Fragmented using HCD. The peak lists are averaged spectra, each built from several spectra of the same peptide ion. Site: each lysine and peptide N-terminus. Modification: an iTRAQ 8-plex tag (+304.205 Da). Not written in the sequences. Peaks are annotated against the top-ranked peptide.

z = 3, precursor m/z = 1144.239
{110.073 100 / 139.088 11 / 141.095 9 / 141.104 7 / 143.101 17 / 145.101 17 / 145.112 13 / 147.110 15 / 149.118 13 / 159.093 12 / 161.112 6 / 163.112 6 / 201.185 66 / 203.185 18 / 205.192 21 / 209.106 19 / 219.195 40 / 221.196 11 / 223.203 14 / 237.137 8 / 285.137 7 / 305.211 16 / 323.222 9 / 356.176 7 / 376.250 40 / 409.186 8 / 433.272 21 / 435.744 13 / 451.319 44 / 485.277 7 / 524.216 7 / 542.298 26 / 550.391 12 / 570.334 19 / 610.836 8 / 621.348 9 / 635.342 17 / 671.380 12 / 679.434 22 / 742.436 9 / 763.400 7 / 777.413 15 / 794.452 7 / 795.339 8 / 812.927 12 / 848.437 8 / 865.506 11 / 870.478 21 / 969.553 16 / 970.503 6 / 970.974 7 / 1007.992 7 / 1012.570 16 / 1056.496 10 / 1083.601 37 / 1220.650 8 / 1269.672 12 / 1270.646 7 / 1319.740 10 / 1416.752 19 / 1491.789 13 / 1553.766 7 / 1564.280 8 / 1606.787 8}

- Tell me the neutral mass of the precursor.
  The calculation (m/z − 1.00728) × 3 returns 3429.695 Da.

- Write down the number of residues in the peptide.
  The peptide is 26 residues long.

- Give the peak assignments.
  451.319: y1 +K
550.391: y2 +V
679.434: y3 +E
794.452: y4 +D
865.506: y5 +A
1012.570: y6 +F
1220.650: y8 +HA
610.836: y8++
1319.740: y9 +V
1491.789: y11 +GD
1606.787: y12 +N[Deamidated]
1007.992: y16++
376.250: b1 +A
433.272: b2 +G
570.334: b3 +H
671.380: b4 +T
742.436: b5 +A
870.478: b6 +Q
435.744: b6++
969.553: b7 +V
485.277: b7++
1083.601: b8 +N
542.298: b8++
1269.672: b9 +W
635.342: b9++
1416.752: b10 +F
1553.766: b11 +H
777.413: b11++
812.927: b12++ +A
848.437: b13++ +A
970.503: b15++ +EN[Deamidated]
1056.496: b17++ +GD
209.106: int(HA)
237.137: int(VH)
285.137: int(FH)
356.176: int(FHA)
409.186: int(HAAE)
110.073: imm. H
159.093: imm. W
305.211: cleaved tag

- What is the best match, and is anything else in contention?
  AGHTAQVNWFHAAEN[Deamidated]GDVHAFADEVK
Confidence: almost certain